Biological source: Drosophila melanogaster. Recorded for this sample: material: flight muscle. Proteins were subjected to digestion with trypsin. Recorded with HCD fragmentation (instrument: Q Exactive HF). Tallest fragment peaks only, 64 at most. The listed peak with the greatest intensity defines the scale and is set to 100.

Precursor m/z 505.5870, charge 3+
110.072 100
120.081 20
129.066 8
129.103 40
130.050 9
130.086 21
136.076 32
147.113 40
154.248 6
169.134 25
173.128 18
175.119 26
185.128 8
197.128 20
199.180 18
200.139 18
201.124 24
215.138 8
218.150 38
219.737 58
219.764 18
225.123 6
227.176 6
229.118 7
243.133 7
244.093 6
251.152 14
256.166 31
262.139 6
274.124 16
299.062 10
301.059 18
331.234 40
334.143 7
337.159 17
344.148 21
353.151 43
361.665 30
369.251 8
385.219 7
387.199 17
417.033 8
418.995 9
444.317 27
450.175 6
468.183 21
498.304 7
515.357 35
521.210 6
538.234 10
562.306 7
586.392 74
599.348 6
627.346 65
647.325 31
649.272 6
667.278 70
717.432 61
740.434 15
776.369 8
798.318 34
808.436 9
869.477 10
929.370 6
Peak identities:
  110.072 immonium H
  129.103 y1-H2O
  130.086 y1-NH3
  147.113 y1
  185.128 int. AI
  199.180 int. IL-CO
  200.139 y2-H2O
  201.124 y2-NH3
  218.150 y2
  227.176 int. IL
  244.093 int. NE
  256.166 int. AAI
  274.124 int. MAA
  331.234 y3
  334.143 b6²⁺
  337.159 b3
  369.251 int. AAIL
  444.317 y4
  468.183 int. HSNE
  515.357 y5
  521.210 b5-NH3
  538.234 b5
  586.392 y6
  649.272 b6-H2O
  667.278 b6
  717.432 y7
  798.318 b7
Interpretation: AQHSNEMMAAILAK
Confidence: 0.99
Close rivals: none close
Monoisotopic mass: 1513.7381 Da; Precursor error: +0.7 ppm; Backbone bonds with an ion: 10 of 13; Observed mass: 1513.739 Da; Order taken from the database: A1-H3, S4-N5
Likely interfering peptide: IRDLELELEEEK/3 at m/z 505.94, with b3 385.219, b4 498.304, b5 627.346, y5 647.325, b6 740.434, y6 776.369, b7 869.477